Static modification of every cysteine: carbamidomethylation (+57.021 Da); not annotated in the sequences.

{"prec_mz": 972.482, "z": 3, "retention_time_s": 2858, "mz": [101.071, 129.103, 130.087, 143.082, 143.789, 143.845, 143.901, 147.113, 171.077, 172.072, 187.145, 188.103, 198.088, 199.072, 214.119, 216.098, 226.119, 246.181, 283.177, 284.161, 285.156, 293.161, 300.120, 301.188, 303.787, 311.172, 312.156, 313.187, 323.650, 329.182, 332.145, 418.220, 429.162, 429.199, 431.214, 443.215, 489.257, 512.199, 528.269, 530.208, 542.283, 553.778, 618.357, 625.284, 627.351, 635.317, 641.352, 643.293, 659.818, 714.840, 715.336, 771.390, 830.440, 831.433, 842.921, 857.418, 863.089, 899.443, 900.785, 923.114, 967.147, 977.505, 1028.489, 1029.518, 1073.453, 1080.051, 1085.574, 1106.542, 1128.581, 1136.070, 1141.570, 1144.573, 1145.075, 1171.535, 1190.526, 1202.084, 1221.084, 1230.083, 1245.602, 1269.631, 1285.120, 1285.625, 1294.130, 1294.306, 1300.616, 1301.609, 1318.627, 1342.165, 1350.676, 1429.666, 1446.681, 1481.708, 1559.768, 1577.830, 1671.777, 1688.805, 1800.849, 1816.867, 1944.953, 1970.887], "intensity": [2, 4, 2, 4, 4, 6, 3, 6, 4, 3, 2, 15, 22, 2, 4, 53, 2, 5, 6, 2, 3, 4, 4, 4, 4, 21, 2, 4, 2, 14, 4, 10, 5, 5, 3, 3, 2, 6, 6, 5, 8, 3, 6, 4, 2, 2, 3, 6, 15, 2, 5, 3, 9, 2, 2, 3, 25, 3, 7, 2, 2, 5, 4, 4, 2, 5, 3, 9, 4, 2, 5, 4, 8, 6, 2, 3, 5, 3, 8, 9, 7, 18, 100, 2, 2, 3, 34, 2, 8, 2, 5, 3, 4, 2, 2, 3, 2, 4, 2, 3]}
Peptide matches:
1. NTLPSDETIKQELQPDEFPDRSEVK - very high
Modifications: none
Monoisotopic mass: 2914.4196 Da
Matched intensity: 73%
Bond coverage: 18 of 24
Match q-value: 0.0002
Neutral mass: 2914.424 Da
Order not fixed by the main ion series: N1-T2, T8-I9, P15-D16, P19-D20, R21-E23
Assigned peaks:
101.071	Q immonium
129.103	y1-18
130.087	y1-17
147.113	y1
188.103	a2
198.088	b2-18
199.072	b2-17
216.098	b2
226.119	internal-QP
246.181	y2
300.120	internal-PSD
301.188	a3
311.172	b3-18
312.156	b3-17
329.182	b3
429.162	internal-PSDE
489.257	y8^2
530.208	internal-PSDET
553.778	y9^2
618.357	y5
643.293	internal-PSDETI
659.818	y11^2
714.840	y12-18^2
715.336	y12-17^2
771.390	y13-18^2
830.440	y7
863.089	y22^3
900.785	y23^3
977.505	y8
1080.051	y18^2
1106.542	y9
1136.070	y19-17^2
1144.573	y19^2
1145.075	y19^2 M+1
1202.084	y20^2
1245.602	y21^2
1285.120	y22-18^2
1285.625	y22-17^2
1294.130	y22^2
1300.616	y11-18
1301.609	y11-17
1318.627	y11
1342.165	y23-17^2
1350.676	y23^2
1429.666	y12-17
1446.681	y12
1559.768	y13
1671.777	y14-17
1688.805	y14
1816.867	y15
1944.953	y16

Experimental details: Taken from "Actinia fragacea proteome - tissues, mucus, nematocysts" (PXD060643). Taxon: Actinia fragacea. Sample conditions: extract: SDT buffer protein extract, trypsin digest. Digestion: trypsin. The instrument was Q Exactive HF, and the fragmentation method was HCD.